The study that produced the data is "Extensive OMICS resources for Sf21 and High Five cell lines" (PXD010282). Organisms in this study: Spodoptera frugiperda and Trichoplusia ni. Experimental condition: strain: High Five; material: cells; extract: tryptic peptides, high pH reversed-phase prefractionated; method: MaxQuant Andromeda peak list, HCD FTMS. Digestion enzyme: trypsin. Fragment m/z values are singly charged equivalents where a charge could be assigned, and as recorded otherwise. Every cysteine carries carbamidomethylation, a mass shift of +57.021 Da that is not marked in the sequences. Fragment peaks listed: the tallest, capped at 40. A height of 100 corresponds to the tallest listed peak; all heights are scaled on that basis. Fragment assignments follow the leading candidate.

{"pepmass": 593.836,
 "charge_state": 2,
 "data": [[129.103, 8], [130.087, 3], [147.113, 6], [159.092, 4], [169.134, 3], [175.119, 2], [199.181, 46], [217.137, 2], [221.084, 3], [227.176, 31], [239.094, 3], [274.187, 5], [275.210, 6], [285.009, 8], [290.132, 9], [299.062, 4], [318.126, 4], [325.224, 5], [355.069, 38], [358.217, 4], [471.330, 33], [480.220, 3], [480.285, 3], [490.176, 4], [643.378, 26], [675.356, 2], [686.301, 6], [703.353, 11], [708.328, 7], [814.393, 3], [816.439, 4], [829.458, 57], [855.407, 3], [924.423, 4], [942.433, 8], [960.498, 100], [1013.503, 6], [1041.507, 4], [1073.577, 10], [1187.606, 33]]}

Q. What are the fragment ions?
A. y1 = 147.113 | y2 = 275.210 | y4 = 471.330 | y6 = 643.378 | y7 = 829.458 | y8 = 960.498 | y9 = 1073.577 | b2 = 227.176 | b3 = 358.217 | y1-H2O = 129.103 | y1-NH3 = 130.087 | a2 = 199.181 | int. MW-CO = 290.132 | int. MW = 318.126 | int. PVK = 325.224 | int. MWGD = 490.176 | W immonium = 159.092

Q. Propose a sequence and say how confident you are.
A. LIMWGDPVKK (confidence 99%)

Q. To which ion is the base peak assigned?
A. mz=960.498; ion=y8; description=the last 8 residues (MWGDPVKK), charge 1+

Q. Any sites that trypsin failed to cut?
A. Missed cleavages: 1; C-terminal to K9.

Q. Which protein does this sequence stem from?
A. Probable arginine--tRNA ligase, cytoplasmic (LOC113497820, A0A7E5VYG1, Trichoplusia ni), residues 384 to 393.